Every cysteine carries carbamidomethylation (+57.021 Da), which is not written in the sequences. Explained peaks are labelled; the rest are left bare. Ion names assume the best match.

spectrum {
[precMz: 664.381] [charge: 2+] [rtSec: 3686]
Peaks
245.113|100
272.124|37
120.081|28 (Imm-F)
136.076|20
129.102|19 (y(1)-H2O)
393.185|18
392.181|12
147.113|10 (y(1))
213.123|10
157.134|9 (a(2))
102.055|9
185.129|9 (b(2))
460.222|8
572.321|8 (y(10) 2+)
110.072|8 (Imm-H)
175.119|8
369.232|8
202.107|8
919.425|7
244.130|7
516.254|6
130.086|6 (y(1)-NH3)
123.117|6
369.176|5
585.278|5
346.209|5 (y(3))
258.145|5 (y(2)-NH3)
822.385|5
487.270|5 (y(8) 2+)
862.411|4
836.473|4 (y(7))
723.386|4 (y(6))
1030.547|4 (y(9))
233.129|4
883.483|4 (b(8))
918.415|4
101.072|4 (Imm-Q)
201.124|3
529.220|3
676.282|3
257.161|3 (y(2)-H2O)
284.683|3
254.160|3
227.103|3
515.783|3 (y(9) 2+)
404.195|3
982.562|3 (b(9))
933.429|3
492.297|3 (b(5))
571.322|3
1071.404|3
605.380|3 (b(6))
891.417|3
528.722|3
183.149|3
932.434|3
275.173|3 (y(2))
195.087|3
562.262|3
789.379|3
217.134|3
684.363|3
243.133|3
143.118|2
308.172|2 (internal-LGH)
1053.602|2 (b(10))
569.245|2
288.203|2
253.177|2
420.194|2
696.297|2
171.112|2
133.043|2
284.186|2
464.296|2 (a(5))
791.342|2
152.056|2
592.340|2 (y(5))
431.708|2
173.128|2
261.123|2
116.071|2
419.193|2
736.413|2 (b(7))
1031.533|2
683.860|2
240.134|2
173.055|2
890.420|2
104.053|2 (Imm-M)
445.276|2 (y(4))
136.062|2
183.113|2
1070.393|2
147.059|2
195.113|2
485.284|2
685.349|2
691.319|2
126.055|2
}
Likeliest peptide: ALLGHLMFVAQK
How sure: near certain
Mods: none
Monoisotopic mass: 1326.7482 Da
Intensity explained: 28%
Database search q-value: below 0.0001
Species: Ectocarpus siliculosus

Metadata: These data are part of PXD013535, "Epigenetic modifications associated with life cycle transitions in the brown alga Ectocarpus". Sample species: Ectocarpus siliculosus. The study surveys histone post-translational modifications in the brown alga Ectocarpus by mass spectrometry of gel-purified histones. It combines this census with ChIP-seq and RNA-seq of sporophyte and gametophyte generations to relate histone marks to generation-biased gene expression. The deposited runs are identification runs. Sample conditions: strain: Ec32; material: histones from isolated nuclei; extract: acid-extracted histones, SDS-PAGE gel band, protease digest. Cleavage enzyme: trypsin. Recorded with HCD fragmentation (instrument: Q Exactive HF-X).